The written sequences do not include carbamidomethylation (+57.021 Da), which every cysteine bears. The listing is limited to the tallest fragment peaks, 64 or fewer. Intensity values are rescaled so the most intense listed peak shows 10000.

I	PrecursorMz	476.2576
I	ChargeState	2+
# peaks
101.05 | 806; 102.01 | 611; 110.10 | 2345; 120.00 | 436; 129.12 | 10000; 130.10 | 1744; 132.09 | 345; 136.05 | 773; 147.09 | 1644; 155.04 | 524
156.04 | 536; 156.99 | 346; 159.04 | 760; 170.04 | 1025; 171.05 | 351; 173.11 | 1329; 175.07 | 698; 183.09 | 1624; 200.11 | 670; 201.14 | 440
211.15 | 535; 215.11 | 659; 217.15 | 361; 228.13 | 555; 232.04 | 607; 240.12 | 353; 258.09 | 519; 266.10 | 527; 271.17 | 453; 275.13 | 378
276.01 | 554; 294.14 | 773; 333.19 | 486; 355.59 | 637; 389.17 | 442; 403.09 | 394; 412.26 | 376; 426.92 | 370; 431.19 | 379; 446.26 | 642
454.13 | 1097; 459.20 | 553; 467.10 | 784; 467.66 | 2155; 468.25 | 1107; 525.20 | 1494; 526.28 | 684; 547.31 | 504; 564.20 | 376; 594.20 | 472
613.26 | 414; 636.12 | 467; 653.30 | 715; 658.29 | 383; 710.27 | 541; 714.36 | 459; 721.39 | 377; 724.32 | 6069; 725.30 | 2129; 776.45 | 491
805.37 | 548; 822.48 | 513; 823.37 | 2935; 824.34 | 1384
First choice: KVAQACFK (confident, 99%)
Modified residues: only the fixed ones | Calculated monoisotopic mass: 950.5008 Da | Matched intensity: 52% | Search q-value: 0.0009 | Protein: Cornulin (CRNN, Q9UBG3) | Residues: 80-87 | Organism: Homo sapiens
What each peak is: a1 101.05 | F immonium 120.00 | y1-H2O 129.12 | y1 147.09 | a2 200.11 | b2-NH3 211.15 | b2 228.13 | a3 271.17 | y2 294.14 | y3 454.13 | y4 525.20 | y4 iso1 526.28 | y5 653.30 | b6 658.29 | y6 724.32 | y6 iso1 725.30 | b7 805.37 | y7 823.37 | y7 iso1 824.34

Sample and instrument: Sample organism: Homo sapiens. The sample: material: cervical cytology cells (ThinPrep liquid-based sample); method: Orbitrap Fusion Lumos, DDA. Protease used: trypsin. Fragment tolerance: 0.5 m/z.